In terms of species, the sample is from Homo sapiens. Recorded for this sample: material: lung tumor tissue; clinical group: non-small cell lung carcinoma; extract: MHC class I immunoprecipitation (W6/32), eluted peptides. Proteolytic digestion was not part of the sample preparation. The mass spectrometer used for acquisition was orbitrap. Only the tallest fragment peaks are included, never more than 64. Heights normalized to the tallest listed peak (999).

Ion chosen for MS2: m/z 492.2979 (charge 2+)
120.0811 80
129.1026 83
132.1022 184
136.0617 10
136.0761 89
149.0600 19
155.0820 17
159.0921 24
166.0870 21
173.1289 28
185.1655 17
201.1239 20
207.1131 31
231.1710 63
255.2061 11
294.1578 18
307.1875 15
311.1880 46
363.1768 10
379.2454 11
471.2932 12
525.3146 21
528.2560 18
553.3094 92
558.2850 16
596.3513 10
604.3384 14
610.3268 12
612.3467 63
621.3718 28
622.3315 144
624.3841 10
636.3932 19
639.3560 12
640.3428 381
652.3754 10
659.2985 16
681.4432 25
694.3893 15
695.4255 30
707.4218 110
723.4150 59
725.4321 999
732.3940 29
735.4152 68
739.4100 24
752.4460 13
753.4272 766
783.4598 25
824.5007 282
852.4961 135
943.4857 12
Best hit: GPRLESLVL (very strong)
PTMs: none | Theoretical neutral mass: 982.5811 Da | Error: +0.1 ppm | Explained intensity: 77% | Cleavages seen: 5 of 8 | Measured neutral mass: 982.581 Da | Order not fixed by the main ion series: G1-P2, R3-E5
Interpreted peaks: 132.1022 (y1), 155.0820 (b2), 173.1289 (int SL-CO), 201.1239 (int SL), 231.1710 (y2), 294.1578 (b3-NH3), 525.3146 (a5), 553.3094 (b5), 612.3467 (a6), 622.3315 (b6-H2O), 640.3428 (b6), 725.4321 (a7), 735.4152 (b7-H2O), 753.4272 (b7), 824.5007 (a8), 852.4961 (b8)